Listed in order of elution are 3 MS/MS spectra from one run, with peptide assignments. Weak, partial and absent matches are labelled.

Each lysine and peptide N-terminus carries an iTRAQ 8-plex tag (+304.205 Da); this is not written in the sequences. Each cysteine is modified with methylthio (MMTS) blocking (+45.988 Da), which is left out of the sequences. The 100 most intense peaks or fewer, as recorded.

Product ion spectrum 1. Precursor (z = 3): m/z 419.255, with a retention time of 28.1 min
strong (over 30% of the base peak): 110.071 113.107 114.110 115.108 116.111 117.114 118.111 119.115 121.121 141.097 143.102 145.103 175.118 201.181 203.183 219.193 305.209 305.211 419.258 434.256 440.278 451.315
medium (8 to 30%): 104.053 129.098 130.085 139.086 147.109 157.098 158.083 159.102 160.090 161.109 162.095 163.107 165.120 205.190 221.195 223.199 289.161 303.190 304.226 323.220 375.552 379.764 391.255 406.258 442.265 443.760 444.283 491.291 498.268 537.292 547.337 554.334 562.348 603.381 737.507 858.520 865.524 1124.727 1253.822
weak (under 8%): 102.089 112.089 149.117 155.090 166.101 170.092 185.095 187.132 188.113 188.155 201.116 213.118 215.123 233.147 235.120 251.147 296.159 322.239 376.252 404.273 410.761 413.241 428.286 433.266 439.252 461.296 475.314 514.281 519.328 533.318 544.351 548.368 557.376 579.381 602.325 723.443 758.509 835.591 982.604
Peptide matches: none found

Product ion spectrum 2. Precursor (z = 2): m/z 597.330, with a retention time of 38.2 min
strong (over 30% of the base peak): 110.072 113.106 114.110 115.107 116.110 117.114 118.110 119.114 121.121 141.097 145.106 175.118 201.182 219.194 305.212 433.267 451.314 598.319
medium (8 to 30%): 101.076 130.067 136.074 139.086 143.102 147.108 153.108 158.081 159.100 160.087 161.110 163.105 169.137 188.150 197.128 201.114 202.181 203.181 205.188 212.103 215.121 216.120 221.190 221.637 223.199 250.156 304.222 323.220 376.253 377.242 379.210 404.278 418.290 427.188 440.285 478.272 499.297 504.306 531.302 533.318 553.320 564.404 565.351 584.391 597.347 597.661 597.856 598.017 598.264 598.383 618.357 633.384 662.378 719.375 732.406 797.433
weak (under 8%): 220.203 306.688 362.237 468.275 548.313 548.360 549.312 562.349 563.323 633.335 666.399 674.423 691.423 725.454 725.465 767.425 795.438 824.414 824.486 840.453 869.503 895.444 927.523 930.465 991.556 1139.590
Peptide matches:
  GAAGGNLSSR [75%]
  anything else [25%]
Explained peaks:
- reporter, 113.106
- reporter, 114.110
- reporter, 115.107
- reporter, 116.110
- reporter, 117.114
- reporter, 118.110
- reporter, 119.114
- reporter, 121.121
- y1, 175.118
- intact tag, 305.212
- b1, 362.237
- b2, 433.267
- b3, 504.306
- b5, 618.357
- y6, 633.335
- b6, 732.406

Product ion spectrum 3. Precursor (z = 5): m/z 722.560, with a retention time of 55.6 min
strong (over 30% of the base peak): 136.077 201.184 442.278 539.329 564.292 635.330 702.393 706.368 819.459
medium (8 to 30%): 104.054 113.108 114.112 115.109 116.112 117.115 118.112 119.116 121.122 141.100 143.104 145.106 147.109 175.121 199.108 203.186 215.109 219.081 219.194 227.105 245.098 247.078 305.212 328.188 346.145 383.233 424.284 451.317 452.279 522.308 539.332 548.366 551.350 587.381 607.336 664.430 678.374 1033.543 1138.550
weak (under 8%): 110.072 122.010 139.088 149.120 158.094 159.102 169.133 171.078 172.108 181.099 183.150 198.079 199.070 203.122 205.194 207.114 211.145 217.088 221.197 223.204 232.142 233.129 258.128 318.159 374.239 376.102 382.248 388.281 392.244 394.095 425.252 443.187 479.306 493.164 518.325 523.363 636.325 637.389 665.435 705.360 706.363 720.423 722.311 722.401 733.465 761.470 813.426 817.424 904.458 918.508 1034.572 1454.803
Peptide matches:
  SGDAAIVDMVPGKPM[+15.9949]CVESFSDYPPLGR [90%]
  SGDAAIVDM[+15.9949]VPGKPMCVESFSDYPPLGR [10%]
Explained peaks, taking the likeliest candidate:
- Imm-M, 104.054
- reporter, 113.108
- reporter, 114.112
- reporter, 115.109
- reporter, 116.112
- reporter, 117.115
- reporter, 118.112
- reporter, 119.116
- reporter, 121.122
- Imm-Y, 136.077
- y1-NH3, 158.094
- y1, 175.121
- int(PL-CO), 183.150
- int(PL), 211.145
- y2, 232.142
- int(PM[+15.9949]), 245.098
- intact tag, 305.212
- int(IVD), 328.188
- int(VDM), 346.145
- b1, 392.244
- int(PM[+15.9949]C), 394.095
- y4-NH3, 425.252
- y4, 442.278
- int(PM[+15.9949]CV), 493.164
- y5-NH3, 522.308
- y5, 539.329
- b3, 564.292
- int(PGK), 587.381
- a4, 607.336
- b4, 635.330
- a5, 678.374
- y6, 702.393
- b5, 706.368
- y7, 817.424
- b6, 819.459
- y8, 904.458
- b7, 918.508
- b8, 1033.543
- y10, 1138.550

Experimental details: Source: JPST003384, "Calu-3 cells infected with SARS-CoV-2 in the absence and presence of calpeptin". The biological source of the sample is Homo sapiens. Sample conditions: strain: Calu-3; material: cells. The digest was prepared with trypsin. Which instrument? TripleTOF 5600.